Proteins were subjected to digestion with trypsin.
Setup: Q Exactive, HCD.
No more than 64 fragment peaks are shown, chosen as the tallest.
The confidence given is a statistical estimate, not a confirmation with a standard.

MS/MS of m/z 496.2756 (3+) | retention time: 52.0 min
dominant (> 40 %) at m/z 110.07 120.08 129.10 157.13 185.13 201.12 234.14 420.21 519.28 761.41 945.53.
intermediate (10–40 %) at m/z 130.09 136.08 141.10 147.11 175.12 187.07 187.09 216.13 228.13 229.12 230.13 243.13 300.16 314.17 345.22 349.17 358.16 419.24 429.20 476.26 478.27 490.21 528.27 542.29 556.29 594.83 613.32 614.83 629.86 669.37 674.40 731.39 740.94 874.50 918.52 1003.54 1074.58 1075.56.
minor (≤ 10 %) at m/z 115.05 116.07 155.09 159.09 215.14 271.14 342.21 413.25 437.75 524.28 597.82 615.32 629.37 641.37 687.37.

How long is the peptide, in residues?
Length: 13 residues.

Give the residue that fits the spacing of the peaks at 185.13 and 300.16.
Between the peaks lies a gap of 115.03, matching aspartate (D), for which the residue mass is 115.03.

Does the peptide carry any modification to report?
Yes, specifically a diglycine remnant of ubiquitin on K8.

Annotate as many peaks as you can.
147.11  y1 +K
234.14  y2 +S
349.17  y3 +D
420.21  y4 +A
519.28  y5 +V
761.41  y6 +K[GG]
874.50  y7 +L
437.75  y7 2+
945.53  y8 +A
1074.58  y9 +E
687.37  y12 2+ +ADL
185.13  b2 +LA
300.16  b3 +D
542.29  b5 +LE
613.32  b6 +A
129.10  y1-H2O
130.09  y1-NH3
216.13  y2-H2O
476.26  b8-NH3 2+
157.13  a2
187.07  int AD
201.12  int DL-CO
215.14  int LE-CO
229.12  int DL
243.13  int LE
314.17  int LEA
342.21  int K[GG]V
358.16  int DLE
413.25  int K[GG]VA
429.20  int ADLE
528.27  int K[GG]VAD

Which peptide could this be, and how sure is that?
#1 LADLEALK[GG]VADSK (secure)

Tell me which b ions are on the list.
b2, b3, b5 and b6.

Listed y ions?
y1, y2, y3, y4, y5, y6, y7, y8, y9 and y12.